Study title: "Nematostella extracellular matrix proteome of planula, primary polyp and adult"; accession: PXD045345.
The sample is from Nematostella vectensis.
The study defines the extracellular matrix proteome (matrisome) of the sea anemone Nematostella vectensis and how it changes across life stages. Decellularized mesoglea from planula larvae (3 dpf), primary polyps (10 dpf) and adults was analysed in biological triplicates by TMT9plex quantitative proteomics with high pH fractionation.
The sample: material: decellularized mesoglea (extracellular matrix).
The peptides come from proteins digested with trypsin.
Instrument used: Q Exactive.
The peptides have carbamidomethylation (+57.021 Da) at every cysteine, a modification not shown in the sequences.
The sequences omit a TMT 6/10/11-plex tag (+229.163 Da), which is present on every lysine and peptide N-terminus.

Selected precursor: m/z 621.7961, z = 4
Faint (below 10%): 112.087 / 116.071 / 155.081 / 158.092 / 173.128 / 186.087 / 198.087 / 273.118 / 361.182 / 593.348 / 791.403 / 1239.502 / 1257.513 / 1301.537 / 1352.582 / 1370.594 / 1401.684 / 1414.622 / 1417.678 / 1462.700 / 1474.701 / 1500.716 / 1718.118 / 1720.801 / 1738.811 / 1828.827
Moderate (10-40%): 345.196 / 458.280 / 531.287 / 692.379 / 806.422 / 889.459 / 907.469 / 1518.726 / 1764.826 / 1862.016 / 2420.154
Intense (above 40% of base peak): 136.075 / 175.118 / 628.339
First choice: unknown
Observed mass: 2483.155 Da